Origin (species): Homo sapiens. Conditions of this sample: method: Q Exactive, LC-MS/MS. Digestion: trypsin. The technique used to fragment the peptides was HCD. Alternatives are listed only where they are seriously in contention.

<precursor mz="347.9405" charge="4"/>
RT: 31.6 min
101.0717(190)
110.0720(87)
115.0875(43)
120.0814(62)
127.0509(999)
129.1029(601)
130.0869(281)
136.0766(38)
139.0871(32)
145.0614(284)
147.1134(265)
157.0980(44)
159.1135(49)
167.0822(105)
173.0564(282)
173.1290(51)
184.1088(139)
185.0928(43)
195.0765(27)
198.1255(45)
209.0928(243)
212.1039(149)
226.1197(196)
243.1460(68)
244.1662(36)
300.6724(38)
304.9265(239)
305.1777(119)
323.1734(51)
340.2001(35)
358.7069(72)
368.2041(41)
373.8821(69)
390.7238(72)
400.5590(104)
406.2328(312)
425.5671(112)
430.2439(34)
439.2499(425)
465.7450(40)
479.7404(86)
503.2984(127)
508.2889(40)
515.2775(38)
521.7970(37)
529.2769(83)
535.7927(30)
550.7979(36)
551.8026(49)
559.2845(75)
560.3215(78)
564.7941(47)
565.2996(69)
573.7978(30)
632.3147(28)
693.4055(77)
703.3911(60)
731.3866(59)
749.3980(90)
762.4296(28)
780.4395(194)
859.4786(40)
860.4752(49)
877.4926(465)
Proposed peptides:
#1 GDPNKPSGFRSVK	near certain, 99%
Modifications: none
Calculated mass: 1387.7208 Da
Precursor error: +8.7 ppm
Protein: PDZ and LIM domain protein 1 (PDLIM1, O00151)
Residues: 229-241
Measured neutral mass: 1387.733 Da
Peaks accounted for: {"129.1029": "y1-H2O", "877.4926": "y8", "439.2499": "y8++", "406.2328": "y11+++", "145.0614": "a2", "173.0564": "b2", "130.0869": "y1-NH3", "147.1134": "y1", "304.9265": "y11++++", "780.4395": "y7", "503.2984": "y9++", "305.1777": "y11++++ isotope", "560.3215": "y10++", "693.4055": "y6", "390.7238": "y7++", "373.8821": "y10+++", "120.0814": "F immonium", "551.8026": "y10-NH3++", "859.4786": "y8-H2O", "340.2001": "internal-PNK", "430.2439": "y8-H2O++", "762.4296": "y7-H2O", "632.3147": "internal-PSGFRS"}